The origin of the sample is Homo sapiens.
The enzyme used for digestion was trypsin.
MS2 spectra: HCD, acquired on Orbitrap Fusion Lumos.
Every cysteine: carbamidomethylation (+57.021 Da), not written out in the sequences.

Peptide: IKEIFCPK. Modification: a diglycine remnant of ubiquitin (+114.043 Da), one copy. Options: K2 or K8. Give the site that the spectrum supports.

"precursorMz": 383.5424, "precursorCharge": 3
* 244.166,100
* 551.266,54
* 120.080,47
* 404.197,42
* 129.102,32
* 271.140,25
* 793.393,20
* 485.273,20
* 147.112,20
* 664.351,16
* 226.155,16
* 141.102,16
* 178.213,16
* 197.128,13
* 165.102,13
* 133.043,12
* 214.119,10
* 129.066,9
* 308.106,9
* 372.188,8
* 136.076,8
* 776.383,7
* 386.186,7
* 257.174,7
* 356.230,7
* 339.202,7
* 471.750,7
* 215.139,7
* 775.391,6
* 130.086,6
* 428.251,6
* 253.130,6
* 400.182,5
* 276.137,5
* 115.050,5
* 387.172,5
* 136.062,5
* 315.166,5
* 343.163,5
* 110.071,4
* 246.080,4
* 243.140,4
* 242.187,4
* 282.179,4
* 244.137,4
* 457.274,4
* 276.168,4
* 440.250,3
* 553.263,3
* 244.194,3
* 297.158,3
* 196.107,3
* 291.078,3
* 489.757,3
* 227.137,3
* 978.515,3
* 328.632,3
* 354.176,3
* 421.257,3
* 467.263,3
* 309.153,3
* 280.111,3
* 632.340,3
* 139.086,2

On the basis of y2 at 244.166, y3 at 404.197 and y4 at 551.266, the site that fits is K2, not K8. The modification sits at K2, so the peptide is IK[+114.0429]EIFCPK.

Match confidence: almost certain, 99%
Assignments:
F immonium: 120.080
y1-18: 129.102
y1-17: 130.086
C(cam) immonium: 133.043
y1: 147.112
y2-18: 226.155
y2-17: 227.137
b3(2+): 243.140
y2: 244.166
y4(2+): 276.137
int(FC-28): 280.111
int(FC): 308.106
b2-17: 339.202
int(K[+114.0429]E-18): 354.176
b2: 356.230
int(K[+114.0429]E): 372.188
y3-18: 386.186
y3-17: 387.172
y3: 404.197
a3: 457.274
b3-18: 467.263
b3: 485.273
y4: 551.266
int(K[+114.0429]EIF): 632.340
y5: 664.351
y6: 793.393